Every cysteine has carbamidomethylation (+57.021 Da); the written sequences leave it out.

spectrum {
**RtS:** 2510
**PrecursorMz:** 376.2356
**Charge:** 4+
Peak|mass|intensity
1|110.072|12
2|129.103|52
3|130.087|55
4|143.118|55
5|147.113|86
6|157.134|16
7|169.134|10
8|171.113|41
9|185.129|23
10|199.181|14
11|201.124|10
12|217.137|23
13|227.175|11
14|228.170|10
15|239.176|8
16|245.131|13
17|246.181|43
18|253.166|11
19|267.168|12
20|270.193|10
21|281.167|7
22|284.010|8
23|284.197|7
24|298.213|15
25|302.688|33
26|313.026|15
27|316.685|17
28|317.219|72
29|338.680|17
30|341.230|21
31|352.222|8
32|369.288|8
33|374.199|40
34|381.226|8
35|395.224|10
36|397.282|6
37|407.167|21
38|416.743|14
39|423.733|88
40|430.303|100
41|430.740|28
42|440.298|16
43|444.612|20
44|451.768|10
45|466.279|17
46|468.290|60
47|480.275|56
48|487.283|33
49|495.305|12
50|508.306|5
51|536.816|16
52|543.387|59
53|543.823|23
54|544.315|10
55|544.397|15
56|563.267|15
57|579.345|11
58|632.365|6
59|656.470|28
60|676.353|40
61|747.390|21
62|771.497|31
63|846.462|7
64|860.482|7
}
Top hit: VALRPGHDLLLAVK [high]
Formula: C69H120N20O17
Theoretical neutral mass: 1500.9140 Da
Matched intensity: 67%
Neutral mass: 1500.913 Da
Order not fixed by the main ion series: P5-H7
Fragment matches: 430.303: y4, 423.733: b8 2+, 147.113: y1, 317.219: y3, 468.290: y13 3+, 543.387: y5, 480.275: b9 2+, 143.118: a2, 130.087: y1-NH3, 129.103: y1-H2O, 246.181: y2, 171.113: b2, 771.497: y7, 656.470: y6, 185.129: internal-AL, 341.230: internal-ALR, 407.167: internal-PGHD, 444.612: y12 3+, 536.816: b10 2+, 157.134: internal-AL-CO, 440.298: b4, 298.213: internal-LLA, 199.181: internal-LL-CO, 110.072: immonium H, 227.175: internal-LL, 270.193: internal-LR, 228.170: y2-H2O, 284.197: b3, 846.462: b8, 397.282: internal-LLAV

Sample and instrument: The sample was obtained from Homo sapiens. Peptides were fragmented with HCD.